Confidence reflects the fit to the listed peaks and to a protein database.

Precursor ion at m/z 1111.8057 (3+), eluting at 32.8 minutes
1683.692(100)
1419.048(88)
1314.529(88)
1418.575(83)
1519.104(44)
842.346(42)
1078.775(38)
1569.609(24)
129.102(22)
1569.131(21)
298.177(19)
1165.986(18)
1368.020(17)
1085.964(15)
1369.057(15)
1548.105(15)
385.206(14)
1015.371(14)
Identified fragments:
- 1015.371: y9
- 1314.529: y12 +PTT
- 1683.692: y16
- 842.346: y16^2
- 1085.964: y22^2
- 1165.986: y23^2 +C(+57.02)
- 1368.020: y26^2 +C(+57.02)DE
- 1418.575: y27^2 +T
- 1569.131: y30^2 +TSI
- 1078.775: y31^3 +P
- 298.177: b3 +VPT
- 385.206: b4 +S
- 1569.609: y15-NH3
Leading candidate: VPTSITC(+57.02)DEC(+57.02)SGSGAKPGSQPTTC(+57.02)TMC(+57.02)SGSGR - highly likely, 90%
Molecular formula: C128H213N41O53S5; Theoretical neutral mass: 3332.3836 Da; Error: +3.5 ppm; Source protein: Chaperone protein DnaJ (dnaJ, Q57AD6); Position in protein: 142-173; Species: Brucella abortus

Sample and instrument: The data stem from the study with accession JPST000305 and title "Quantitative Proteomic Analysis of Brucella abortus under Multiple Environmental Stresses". Sample species: Brucella abortus. Sample conditions: strain: 104-M; material: cells. Digestion protease: trypsin. What were the spectra measured on? Q Exactive.